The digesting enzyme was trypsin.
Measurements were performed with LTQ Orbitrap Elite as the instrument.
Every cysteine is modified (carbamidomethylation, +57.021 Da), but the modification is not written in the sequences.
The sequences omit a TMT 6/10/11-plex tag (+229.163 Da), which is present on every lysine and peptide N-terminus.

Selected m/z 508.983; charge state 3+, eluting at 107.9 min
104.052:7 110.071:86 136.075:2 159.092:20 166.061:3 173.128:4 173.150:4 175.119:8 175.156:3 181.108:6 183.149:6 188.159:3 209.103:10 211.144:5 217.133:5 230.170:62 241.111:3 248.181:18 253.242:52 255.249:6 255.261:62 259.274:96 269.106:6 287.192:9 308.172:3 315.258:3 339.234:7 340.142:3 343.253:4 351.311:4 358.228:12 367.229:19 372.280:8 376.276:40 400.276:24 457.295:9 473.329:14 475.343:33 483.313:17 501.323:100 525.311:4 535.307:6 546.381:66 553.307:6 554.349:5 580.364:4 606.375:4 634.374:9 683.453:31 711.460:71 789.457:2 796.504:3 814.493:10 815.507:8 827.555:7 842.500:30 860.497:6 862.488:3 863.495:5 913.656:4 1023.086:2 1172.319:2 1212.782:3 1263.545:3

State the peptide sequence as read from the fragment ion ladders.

Precursor m/z 508.983, charge 3+, neutral mass 1523.927 Da.

y series, C-terminal residue first, counted from water plus a proton (19.018):
y1 376.276: +357.258 = K(+229.16)
y2 475.343: +99.067 = V
y3 546.381: +71.038 = A
Last y ion to whole peptide (MH+): 978.55 = a stretch of undetermined residues

Take a proton (1.007) as the start and read the b series from the N-terminus:
b1 287.192: +286.185 = G with the terminal +229.16
b2 400.276: +113.084 = L/I
b3 501.323: +101.047 = T
b5 711.460: +210.137 = a mass that would fit L/I + P
b6 842.500: +131.040 = M

Between the cleavages of b 842.500 and y 546.381, by the precursor mass: 137.06 = H

Sequence with mass gaps: GLT[gap 210.137]MHAVK. L = Leu or Ile.

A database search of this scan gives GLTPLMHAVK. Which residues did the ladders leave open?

210.137 = PL (calculated 210.137)
The peptide's calculated mass is 1523.926 Da.

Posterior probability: 99%
Peak assignments:
  376.276 y1
  475.343 y2
  546.381 y3
  287.192 b1
  400.276 b2
  501.323 b3
  711.460 b5
  842.500 b6
  483.313 b3-H2O
  580.364 b4-H2O
  372.280 a2
  473.329 a3
  181.108 internal HA-CO
  183.149 internal PL-CO
  209.103 internal HA
  211.144 internal PL
  241.111 internal MH-CO
  269.106 internal MH
  308.172 internal HAV
  340.142 internal MHA
  104.052 imm. M
  110.071 imm. H
  230.170 cleaved tag